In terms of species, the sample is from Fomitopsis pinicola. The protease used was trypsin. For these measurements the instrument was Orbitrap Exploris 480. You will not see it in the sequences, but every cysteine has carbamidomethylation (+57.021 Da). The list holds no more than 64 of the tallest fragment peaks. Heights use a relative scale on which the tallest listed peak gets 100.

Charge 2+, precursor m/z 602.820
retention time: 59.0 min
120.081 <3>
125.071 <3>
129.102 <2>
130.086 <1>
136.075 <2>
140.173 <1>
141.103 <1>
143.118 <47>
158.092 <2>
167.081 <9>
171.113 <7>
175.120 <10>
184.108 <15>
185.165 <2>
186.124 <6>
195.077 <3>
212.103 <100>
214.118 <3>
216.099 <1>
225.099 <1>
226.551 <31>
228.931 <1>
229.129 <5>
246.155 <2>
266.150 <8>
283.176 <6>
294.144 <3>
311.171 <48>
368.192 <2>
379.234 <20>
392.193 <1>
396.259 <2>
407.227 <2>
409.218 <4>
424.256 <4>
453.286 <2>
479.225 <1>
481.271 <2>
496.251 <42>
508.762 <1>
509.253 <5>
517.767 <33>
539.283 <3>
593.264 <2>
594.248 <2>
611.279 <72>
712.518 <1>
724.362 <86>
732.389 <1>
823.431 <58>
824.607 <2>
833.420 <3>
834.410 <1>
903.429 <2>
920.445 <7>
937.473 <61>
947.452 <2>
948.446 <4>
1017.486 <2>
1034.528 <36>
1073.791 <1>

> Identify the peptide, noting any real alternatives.
GIPNVIDSYAR
Confidence: 0.99

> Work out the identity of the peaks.
136.075 (imm(Y)), 143.118 (a2), 158.092 (y1-NH3), 171.113 (b2), 175.120 (y1), 184.108 (PN-CO internal), 186.124 (NV-CO internal), 212.103 (PN internal), 214.118 (NV internal), 229.129 (y2-NH3), 246.155 (y2), 311.171 (PNV internal), 392.193 (y3-NH3), 409.218 (y3), 424.256 (IPNV internal), 479.225 (y4-NH3), 496.251 (y4), 508.762 (y9-H2O 2+), 509.253 (y9-NH3 2+), 517.767 (y9 2+), 539.283 (PNVID internal), 593.264 (y5-H2O), 594.248 (y5-NH3), 611.279 (y5), 724.362 (y6), 823.431 (y7), 920.445 (y8-NH3), 937.473 (y8), 1034.528 (y9)

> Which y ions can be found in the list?
y1, y2, y3, y4, y5, y6, y7, y8 and y9.

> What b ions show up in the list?
b2.

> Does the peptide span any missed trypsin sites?
No site was missed.

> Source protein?
Glycosyltransferase family 4 protein (DAEQUDRAFT_761581, A0A165TYH1, Daedalea quercina), residues 509 to 519 (not unique: other genes encoding it, 1).